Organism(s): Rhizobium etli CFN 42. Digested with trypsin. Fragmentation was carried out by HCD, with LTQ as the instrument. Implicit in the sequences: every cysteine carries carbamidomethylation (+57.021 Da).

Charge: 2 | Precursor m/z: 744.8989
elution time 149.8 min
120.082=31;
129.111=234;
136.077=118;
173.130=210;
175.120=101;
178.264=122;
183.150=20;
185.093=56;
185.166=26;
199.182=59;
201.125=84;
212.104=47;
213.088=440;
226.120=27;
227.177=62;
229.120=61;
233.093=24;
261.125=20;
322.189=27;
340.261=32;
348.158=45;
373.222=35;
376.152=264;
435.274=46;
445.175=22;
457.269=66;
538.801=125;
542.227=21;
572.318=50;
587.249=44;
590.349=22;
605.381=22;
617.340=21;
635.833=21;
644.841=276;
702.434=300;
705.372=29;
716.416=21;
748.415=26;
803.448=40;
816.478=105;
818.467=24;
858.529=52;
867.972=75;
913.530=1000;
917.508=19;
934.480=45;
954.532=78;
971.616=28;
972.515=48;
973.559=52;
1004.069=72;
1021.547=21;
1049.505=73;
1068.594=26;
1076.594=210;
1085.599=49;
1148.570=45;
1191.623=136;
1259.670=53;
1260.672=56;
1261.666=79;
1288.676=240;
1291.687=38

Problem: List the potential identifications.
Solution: SIPDYPNPGIIFR
Assignment confidence: 99%

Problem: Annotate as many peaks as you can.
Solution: 120.082 F immonium; 136.077 Y immonium; 173.130 a2+; 175.120 y1+; 185.093 internal-PD-CO; 199.182 internal-II-CO; 201.125 b2+; 212.104 internal-PN; 213.088 internal-PD; 227.177 internal-II; 261.125 internal-YP; 322.189 y2+; 376.152 internal-PDY; 435.274 y3+; 457.269 y8++; 538.801 y9++; 587.249 internal-PDYPN; 605.381 y5+; 635.833 y11-H2O++; 644.841 y11++; 702.434 y6+; 816.478 y7+; 913.530 y8+; 1076.594 y9+; 1191.623 y10+; 1288.676 y11+

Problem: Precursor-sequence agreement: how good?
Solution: The calculated m/z comes out at 744.8959, for an error of +4.0 ppm.